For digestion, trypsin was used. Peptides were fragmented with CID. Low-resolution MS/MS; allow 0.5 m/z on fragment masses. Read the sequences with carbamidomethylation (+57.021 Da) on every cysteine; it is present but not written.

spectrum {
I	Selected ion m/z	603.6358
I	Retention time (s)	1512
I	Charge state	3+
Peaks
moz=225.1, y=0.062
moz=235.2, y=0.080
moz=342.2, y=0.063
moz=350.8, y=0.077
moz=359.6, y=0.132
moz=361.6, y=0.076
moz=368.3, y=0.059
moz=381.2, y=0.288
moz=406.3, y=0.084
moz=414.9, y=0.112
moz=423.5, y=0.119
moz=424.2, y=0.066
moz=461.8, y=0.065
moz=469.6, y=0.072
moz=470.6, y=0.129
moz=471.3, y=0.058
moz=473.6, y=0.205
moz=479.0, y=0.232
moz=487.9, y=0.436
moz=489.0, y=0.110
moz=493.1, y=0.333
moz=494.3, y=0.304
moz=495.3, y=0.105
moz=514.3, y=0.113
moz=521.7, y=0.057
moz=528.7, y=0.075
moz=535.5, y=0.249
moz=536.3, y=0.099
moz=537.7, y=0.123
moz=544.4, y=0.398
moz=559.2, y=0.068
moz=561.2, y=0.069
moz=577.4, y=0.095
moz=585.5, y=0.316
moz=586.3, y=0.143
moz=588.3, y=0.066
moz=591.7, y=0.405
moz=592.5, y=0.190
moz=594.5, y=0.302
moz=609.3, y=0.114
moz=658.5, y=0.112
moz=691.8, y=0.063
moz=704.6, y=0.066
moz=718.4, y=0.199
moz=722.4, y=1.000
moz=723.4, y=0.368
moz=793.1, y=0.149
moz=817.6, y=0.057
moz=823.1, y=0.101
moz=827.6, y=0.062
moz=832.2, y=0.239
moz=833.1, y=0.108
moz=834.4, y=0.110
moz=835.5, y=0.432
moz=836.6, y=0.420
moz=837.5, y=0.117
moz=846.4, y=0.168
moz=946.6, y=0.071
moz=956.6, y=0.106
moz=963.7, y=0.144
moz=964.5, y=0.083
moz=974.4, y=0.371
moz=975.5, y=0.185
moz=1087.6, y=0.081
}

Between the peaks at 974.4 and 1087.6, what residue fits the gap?
The spacing of 113.2 matches leucine or isoleucine (L/I), whose residue mass is 113.1.

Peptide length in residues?
It contains 15 residues.

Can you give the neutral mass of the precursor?
First m/z − 1.00728, then × 3: 1807.886 Da.

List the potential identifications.
HSYTNDQQILDLPHK (confident)

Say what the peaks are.
381.2: y3, 609.3: y5, 722.4: y6, 835.5: y7, 963.7: y8, 793.1: y13^2, 225.1: b2, 718.4: b6, 359.6: b6^2, 846.4: b7, 974.4: b8, 487.9: b8^2, 1087.6: b9, 544.4: b9^2, 658.5: b11^2, 832.2: b14^2, 704.6: y6-H2O, 817.6: y7-H2O, 946.6: y8-NH3, 827.6: y14-H2O^2, 414.9: b7-H2O^2, 535.5: b9-H2O^2, 823.1: b14-H2O^2, 723.4: y6 M+1, 964.5: y8 M+1, 975.5: b8 M+1

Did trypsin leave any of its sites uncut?
There are none.

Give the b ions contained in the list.
b2, b6, b7, b8, b9, b11 and b14.

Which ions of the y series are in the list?
y3, y5, y6, y7, y8 and y13.

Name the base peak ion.
You are looking at y6 at m/z 722.4, which corresponds to the last 6 residues (LDLPHK), charge 1+.